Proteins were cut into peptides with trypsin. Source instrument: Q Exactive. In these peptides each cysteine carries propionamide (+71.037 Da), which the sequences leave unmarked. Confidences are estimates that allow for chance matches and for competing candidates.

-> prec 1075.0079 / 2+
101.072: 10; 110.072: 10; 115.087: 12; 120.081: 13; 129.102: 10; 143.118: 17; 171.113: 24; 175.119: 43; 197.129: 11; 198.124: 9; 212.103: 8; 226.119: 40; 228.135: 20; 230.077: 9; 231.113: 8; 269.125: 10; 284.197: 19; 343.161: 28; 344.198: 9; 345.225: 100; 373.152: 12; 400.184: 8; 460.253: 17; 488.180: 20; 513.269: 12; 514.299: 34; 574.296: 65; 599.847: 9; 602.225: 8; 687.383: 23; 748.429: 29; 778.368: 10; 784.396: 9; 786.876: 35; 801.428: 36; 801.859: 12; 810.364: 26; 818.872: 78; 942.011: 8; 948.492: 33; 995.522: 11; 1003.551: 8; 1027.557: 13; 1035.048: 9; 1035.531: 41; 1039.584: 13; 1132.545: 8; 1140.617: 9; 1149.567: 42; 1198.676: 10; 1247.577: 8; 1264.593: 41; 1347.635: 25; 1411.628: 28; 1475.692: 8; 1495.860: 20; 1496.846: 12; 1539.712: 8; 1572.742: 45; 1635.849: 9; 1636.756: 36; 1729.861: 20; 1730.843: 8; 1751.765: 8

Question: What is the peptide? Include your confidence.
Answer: GLINDPQM[+15.9949]DNSFNINDGLR 99%

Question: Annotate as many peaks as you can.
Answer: 101.072: imm(Q) | 120.081: imm(F) | 143.118: a2+ | 171.113: b2+ | 175.119: y1+ | 198.124: internal-PQ-CO | 226.119: internal-PQ | 228.135: internal-IN | 230.077: internal-ND | 284.197: b3+ | 343.161: internal-IND | 345.225: y3+ | 373.152: internal-PQM[+15.9949] | 400.184: internal-INDG | 460.253: y4+ | 488.180: internal-DPQM[+15.9949] | 513.269: b5+ | 574.296: y5+ | 602.225: internal-PQM[+15.9949]DN | 687.383: y6+ | 784.396: y7-NH3+ | 786.876: y14-CH4SO++ | 801.428: y7+ | 810.364: y14-NH3++ | 818.872: y14++ | 948.492: y8+ | 1035.531: y9+ | 1132.545: y10-NH3+ | 1149.567: y10+ | 1247.577: y11-NH3+ | 1264.593: y11+ | 1347.635: y12-CH4SO+ | 1411.628: y12+ | 1475.692: y13-CH4SO+ | 1572.742: y14-CH4SO+ | 1636.756: y14+ | 1751.765: y15+

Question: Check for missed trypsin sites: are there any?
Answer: Count: 0.

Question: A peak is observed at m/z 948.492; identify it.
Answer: The peak at m/z 948.492 is y8+: the last 8 residues (FNINDGLR), charge 1+.

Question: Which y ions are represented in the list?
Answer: y1, y3, y4, y5, y6, y7, y8, y9, y10, y11, y12, y14 and y15.

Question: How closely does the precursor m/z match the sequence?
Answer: Taking 1075.0026 as the calculated m/z, the error equals +5.0 ppm.